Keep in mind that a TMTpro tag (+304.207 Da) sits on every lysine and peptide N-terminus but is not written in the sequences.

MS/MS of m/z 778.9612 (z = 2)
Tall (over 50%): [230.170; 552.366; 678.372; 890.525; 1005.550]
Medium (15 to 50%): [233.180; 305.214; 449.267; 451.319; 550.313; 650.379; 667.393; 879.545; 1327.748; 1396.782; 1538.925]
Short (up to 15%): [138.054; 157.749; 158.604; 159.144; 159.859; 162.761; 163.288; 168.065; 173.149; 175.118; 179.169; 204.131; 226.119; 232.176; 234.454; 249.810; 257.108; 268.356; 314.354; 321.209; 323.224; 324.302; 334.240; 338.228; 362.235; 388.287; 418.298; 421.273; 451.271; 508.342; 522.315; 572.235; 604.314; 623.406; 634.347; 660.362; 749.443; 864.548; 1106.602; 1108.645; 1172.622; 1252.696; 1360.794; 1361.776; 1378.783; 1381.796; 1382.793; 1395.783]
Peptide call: GSTQVIDTK 0.99
Mods: only the fixed ones | Intensity explained: 59% | Bond coverage: 7 of 8 | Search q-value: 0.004 | Protein's organism: Mus musculus | Order not fixed by the main ion series: V5-I6
Assignments:
y1 451.319
y2 552.366
y3 667.393
y5 879.545
y7 1108.645
b1 362.235
b2 449.267
b3 550.313
b4 678.372
b6 890.525
b7 1005.550
b8 1106.602
b4-H2O 660.362
a1 334.240
a2 421.273
a3 522.315
a4 650.379
whole tag 305.214

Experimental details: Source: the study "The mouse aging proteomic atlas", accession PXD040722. The sample analysed here came from Mus musculus. Sample details: strain: C57BL/6J; genotype: wild type; mixed in run: ages 6, 15, 24 and 30 months. The sample was digested using trypsin. Recorded on Orbitrap Fusion Lumos.